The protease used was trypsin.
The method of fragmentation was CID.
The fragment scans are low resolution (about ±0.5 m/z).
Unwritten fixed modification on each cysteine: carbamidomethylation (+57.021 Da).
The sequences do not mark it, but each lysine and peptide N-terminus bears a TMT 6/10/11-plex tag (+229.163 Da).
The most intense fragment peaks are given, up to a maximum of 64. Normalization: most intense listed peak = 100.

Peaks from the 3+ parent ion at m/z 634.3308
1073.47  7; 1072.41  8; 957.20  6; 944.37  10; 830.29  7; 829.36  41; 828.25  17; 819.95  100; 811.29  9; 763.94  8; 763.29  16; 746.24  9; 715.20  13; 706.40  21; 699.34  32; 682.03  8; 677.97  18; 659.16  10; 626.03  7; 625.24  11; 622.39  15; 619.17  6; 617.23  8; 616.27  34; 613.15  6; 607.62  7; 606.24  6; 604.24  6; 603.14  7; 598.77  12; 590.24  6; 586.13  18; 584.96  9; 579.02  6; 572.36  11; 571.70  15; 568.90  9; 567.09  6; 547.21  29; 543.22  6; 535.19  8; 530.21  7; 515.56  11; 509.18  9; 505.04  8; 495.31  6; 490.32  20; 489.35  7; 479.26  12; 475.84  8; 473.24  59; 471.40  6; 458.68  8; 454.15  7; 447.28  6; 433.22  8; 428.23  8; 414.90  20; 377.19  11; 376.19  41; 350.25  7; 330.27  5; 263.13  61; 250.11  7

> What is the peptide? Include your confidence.
1. EVQLEEDPDLQLPF	firm

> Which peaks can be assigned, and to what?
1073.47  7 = unknown; 1072.41  8 = b7; 957.20  6 = unknown; 944.37  10 = y8; 830.29  7 = y7 M+1; 829.36  41 = y7; 828.25  17 = b5; 819.95  100 = b12^2; 811.29  9 = unknown; 763.94  8 = unknown; 763.29  16 = b11^2; 746.24  9 = unknown; 715.20  13 = unknown; 706.40  21 = unknown; 699.34  32 = b4 or b10^2; 682.03  8 = unknown; 677.97  18 = unknown; 659.16  10 = unknown; 626.03  7 = unknown; 625.24  11 = unknown; 622.39  15 = unknown; 619.17  6 = unknown; 617.23  8 = unknown; 616.27  34 = unknown; 613.15  6 = unknown; 607.62  7 = unknown; 606.24  6 = unknown; 604.24  6 = unknown; 603.14  7 = unknown; 598.77  12 = unknown; 590.24  6 = unknown; 586.13  18 = b3; 584.96  9 = unknown; 579.02  6 = unknown; 572.36  11 = unknown; 571.70  15 = unknown; 568.90  9 = unknown; 567.09  6 = unknown; 547.21  29 = unknown; 543.22  6 = unknown; 535.19  8 = unknown; 530.21  7 = unknown; 515.56  11 = unknown; 509.18  9 = unknown; 505.04  8 = unknown; 495.31  6 = unknown; 490.32  20 = unknown; 489.35  7 = unknown; 479.26  12 = unknown; 475.84  8 = unknown; 473.24  59 = unknown; 471.40  6 = unknown; 458.68  8 = unknown; 454.15  7 = unknown; 447.28  6 = unknown; 433.22  8 = unknown; 428.23  8 = unknown; 414.90  20 = unknown; 377.19  11 = y3 M+1; 376.19  41 = y3; 350.25  7 = unknown; 330.27  5 = unknown; 263.13  61 = y2; 250.11  7 = unknown

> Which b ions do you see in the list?
b3, b5, b7, b11 and b12.

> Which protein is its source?
Afadin (AFDN, P55196), residues 920 to 933.

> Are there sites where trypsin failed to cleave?
No site was missed.